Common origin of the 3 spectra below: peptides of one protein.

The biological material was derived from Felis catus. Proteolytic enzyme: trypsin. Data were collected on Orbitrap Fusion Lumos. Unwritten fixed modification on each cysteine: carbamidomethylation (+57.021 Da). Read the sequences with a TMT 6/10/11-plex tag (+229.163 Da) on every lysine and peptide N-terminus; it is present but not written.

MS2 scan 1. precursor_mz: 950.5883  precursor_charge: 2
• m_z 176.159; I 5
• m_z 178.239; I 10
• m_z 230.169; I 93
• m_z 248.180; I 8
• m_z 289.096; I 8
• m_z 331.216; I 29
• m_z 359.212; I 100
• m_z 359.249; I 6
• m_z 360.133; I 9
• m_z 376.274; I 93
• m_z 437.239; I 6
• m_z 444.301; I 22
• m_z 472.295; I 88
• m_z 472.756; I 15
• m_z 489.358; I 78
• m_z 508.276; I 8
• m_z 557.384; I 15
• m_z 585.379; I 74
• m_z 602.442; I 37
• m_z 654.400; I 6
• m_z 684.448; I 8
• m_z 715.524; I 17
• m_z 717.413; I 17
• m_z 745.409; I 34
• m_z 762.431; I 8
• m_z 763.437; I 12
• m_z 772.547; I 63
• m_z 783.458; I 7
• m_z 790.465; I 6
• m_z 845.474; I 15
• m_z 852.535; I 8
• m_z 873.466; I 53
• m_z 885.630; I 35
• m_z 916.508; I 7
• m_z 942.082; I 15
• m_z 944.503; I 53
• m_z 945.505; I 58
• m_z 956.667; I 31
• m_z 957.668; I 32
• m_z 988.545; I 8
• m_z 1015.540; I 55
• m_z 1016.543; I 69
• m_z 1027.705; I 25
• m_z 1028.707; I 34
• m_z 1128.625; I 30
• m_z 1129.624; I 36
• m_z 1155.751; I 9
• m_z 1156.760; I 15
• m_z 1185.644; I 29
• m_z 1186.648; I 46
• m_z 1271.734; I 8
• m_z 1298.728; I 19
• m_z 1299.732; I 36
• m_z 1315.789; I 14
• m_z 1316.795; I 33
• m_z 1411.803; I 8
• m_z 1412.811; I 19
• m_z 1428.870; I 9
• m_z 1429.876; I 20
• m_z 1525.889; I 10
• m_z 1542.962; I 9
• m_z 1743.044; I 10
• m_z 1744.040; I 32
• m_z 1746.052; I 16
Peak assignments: 376.274: y1 +K; 489.358: y2 +L; 602.442: y3 +I; 715.524: y4 +L; 772.547: y5 +G; 885.630: y6 +L; 956.667: y7 +A; 1027.705: y8 +A; 1155.751: y9 +Q; 1315.789: y10 +C; 1428.870: y11 +L; 359.212: b1 +E; 472.295: b2 +L; 585.379: b3 +L; 745.409: b4 +C; 873.466: b5 +Q; 944.503: b6 +A; 1015.540: b7 +A; 1128.625: b8 +L; 1185.644: b9 +G; 1298.728: b10 +L; 1411.803: b11 +I; 359.249: y1-NH3; 331.216: a1; 444.301: a2; 557.384: a3; 717.413: a4; 845.474: a5; 916.508: a6; 289.096: int CQ; 360.133: int CQA; 230.169: cleaved tag; 945.505: b6 iso1; 957.668: y7 iso1; 1016.543: b7 iso1; 1129.624: b8 iso1
Best hit: ELLCQAALGLILK
Certainty: almost certain, 99%
Lower-ranked matches: n/a

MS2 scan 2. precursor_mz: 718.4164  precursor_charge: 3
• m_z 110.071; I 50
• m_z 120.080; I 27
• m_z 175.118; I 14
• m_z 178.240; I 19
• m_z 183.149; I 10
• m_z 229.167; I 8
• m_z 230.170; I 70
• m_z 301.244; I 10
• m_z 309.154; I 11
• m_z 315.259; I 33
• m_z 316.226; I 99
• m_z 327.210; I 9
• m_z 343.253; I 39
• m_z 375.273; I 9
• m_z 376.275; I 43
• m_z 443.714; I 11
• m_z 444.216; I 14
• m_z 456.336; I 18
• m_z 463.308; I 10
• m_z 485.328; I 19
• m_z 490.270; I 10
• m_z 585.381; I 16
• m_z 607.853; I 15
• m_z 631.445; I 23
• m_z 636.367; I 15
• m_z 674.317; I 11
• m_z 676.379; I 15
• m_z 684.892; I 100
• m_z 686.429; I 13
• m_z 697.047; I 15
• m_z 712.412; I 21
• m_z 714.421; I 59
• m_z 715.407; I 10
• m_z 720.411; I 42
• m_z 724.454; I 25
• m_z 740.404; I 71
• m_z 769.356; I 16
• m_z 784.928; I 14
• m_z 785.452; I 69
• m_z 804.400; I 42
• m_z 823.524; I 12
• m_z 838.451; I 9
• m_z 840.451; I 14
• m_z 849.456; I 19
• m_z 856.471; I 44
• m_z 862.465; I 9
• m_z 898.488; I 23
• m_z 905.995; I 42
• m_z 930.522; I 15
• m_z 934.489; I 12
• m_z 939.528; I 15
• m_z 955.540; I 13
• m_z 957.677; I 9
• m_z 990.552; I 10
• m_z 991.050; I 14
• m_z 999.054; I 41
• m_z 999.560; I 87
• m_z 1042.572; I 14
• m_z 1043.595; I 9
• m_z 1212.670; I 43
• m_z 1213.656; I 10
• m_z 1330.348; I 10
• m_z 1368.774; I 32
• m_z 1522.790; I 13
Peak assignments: 376.275: y1 +K; 631.445: y3 +VR; 316.226: y3 2+; 607.853: y9 2+; 636.367: y10 2+ +G; 1368.774: y11 +P; 684.892: y11 2+; 720.411: y12 2+ +A; 784.928: y13 2+ +E; 849.456: y14 2+ +E; 905.995: y15 2+ +I; 343.253: b1 +I; 456.336: b2 +I; 585.381: b3 +E; 714.421: b4 +E; 785.452: b5 +A; 939.528: b7 +PG; 1522.790: b13; 930.522: y6-NH3; 1043.595: y7-NH3; 676.379: y11-NH3 2+; 840.451: y14-H2O 2+; 315.259: a1; 686.429: a4; 712.412: precursor-H2O 3+; 309.154: int PGPG; 230.170: cleaved tag
Best hit: IIEEAPGPGINSDVRK
Certainty: almost certain, 99%
Lower-ranked matches: n/a

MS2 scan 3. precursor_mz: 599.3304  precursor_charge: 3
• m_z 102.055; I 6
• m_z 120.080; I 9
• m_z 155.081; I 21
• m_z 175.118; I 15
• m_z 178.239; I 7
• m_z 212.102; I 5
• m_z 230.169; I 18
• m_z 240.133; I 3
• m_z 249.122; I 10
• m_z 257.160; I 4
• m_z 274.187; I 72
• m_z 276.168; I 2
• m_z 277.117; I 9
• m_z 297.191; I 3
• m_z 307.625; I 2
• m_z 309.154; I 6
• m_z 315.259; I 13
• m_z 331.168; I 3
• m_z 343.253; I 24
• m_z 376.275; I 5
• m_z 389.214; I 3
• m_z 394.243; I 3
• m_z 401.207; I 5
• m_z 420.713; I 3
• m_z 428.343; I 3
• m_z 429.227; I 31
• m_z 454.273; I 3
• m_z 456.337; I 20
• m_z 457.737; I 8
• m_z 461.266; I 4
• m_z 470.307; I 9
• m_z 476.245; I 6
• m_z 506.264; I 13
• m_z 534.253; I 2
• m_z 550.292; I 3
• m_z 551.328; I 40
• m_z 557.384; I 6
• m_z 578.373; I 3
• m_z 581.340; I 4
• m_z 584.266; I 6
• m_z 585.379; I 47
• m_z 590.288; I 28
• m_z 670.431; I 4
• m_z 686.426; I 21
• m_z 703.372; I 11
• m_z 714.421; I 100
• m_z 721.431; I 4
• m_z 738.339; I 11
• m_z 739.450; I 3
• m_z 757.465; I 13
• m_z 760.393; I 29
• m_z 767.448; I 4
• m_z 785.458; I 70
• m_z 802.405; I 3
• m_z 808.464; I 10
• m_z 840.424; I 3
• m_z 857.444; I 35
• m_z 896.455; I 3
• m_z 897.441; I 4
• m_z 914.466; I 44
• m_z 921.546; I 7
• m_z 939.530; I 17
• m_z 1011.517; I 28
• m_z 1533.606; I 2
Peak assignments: 175.118: y1 +R; 274.187: y2 +V; 389.214: y3 +D; 476.245: y4 +S; 590.288: y5 +N; 703.372: y6 +I; 760.393: y7 +G; 857.444: y8 +P; 429.227: y8 2+; 914.466: y9 +G; 457.737: y9 2+; 1011.517: y10 +P; 506.264: y10 2+; 343.253: b1 +I; 456.337: b2 +I; 585.379: b3 +E; 714.421: b4 +E; 785.458: b5 +A; 939.530: b7 +PG; 257.160: y2-NH3; 840.424: y8-NH3; 420.713: y8-NH3 2+; 896.455: y9-H2O; 897.441: y9-NH3; 767.448: b5-H2O; 315.259: a1; 428.343: a2; 557.384: a3; 686.426: a4; 757.465: a5; 155.081: int PG; 212.102: int GPG; 309.154: int PGPG; 584.266: int PGINSD; 102.055: Imm-E; 230.169: cleaved tag
Best hit: IIEEAPGPGINSDVR
Certainty: almost certain, 99%
Lower-ranked matches: n/a

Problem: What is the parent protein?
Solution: Methylcrotonoyl-CoA carboxylase 1 (MCCC1, A0ABI7YYC7).

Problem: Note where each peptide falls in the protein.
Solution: IIEEAPGPGINSDVR (285-299), IIEEAPGPGINSDVRK (285-300), ELLCQAALGLILK (506-518).

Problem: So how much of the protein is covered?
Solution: 4%, that is 29 of 725 residues.